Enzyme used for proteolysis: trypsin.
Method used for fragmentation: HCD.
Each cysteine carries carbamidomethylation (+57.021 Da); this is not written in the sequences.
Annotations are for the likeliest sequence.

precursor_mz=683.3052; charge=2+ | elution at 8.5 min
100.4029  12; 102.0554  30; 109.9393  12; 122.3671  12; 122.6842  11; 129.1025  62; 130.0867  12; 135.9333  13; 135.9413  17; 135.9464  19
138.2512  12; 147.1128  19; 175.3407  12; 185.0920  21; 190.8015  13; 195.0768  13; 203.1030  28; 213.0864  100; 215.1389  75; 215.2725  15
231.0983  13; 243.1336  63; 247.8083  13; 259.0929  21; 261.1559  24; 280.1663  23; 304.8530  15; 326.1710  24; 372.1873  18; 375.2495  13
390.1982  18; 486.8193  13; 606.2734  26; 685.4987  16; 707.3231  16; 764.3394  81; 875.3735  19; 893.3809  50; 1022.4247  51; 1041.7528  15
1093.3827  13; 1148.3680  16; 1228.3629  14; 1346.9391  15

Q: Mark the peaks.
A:
147.1128: y1
261.1559: y2
390.1982: y3
606.2734: y5
707.3231: y6
764.3394: y7
893.3809: y8
1022.4247: y9
231.0983: b2
129.1025: y1-H2O
130.0867: y1-NH3
372.1873: y3-H2O
875.3735: y8-H2O
213.0864: b2-H2O
326.1710: b3-H2O
102.0554: a1
203.1030: a2
215.1389: int TL
243.1336: int LE
259.0929: int EE

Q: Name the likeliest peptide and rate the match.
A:
1. ETLEEGTSEENK | 0.99

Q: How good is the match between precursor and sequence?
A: A theoretical m/z of 683.3044 puts the error at +1.1 ppm.

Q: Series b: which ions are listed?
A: b2.